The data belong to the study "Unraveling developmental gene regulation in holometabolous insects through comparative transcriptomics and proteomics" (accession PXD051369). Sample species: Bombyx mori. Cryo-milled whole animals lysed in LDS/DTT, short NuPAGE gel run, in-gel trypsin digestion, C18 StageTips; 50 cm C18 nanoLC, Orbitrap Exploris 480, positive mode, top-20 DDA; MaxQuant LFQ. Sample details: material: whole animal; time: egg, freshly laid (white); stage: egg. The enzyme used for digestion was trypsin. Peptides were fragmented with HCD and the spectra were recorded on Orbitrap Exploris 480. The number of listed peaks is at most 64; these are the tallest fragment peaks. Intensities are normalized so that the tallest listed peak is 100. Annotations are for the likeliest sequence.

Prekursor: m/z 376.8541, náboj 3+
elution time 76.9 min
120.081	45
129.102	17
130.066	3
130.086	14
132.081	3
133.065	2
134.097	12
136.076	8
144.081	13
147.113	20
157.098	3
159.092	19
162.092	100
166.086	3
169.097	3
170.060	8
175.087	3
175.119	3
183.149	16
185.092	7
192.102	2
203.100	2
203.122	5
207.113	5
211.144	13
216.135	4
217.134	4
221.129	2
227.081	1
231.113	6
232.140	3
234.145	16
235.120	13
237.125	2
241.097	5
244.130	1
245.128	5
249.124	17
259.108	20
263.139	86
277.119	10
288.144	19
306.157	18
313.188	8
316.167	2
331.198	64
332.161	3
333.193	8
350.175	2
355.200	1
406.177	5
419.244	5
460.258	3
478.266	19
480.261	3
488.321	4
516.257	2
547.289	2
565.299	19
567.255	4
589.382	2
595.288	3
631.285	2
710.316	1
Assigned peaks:
147.113,y1 +K
333.193,y2 +W
480.261,y3 +F
595.288,y4 +D
710.316,y5 +N[Deamidated]
235.120,b2 +HP
306.157,b3 +A
419.244,b4 +L
129.102,y1-H2O
130.086,y1-NH3
316.167,y2-NH3
288.144,b3-H2O
516.257,b5-H2O
631.285,b6-H2O
120.081,immonium F
159.092,immonium W
Possible identities:
1) HPALN[Deamidated]DFWK [0.99]
PTMs: deamidation on N5 | Monoisotopic mass: 1127.5400 Da | Explained intensity: 27% | Backbone bonds with an ion: 7 of 8 | Protein: Egg-specific protein (693022, Q17219) | Location: 287-295 | Organism: Bombyx mori | Measured neutral mass: 1127.540 Da | Residues the ladder does not order: H1-P2